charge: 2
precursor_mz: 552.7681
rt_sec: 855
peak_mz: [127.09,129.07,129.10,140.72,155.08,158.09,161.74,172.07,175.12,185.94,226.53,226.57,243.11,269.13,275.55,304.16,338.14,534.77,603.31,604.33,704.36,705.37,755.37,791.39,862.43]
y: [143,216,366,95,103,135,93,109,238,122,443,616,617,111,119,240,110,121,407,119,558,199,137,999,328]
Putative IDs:
* AGNASTGLEER [secure, 99%]
Modified residues: none | Backbone bonds with an ion: 7 of 10 | Protein: CS domain-containing protein (FOMPIDRAFT_1024083, S8E352) | Protein positions: 52-62 | Observed mass: 1103.522 Da | Order not shown by the fragments: A1-G2, G7-E9
Peak assignments: y1 +R = 175.12; y2 +E = 304.16; y5 +GLE = 603.31; y6 +T = 704.36; y7 +S = 791.39; y8 +A = 862.43; b2 +AG = 129.07; b3 +N = 243.11; y1-NH3 = 158.09; internal-GN = 172.07

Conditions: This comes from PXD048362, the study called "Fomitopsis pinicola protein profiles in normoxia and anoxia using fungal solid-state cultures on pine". Species sampled: Fomitopsis pinicola. Digestion was done with trypsin. The experiment used Orbitrap Exploris 480 as its mass spectrometer.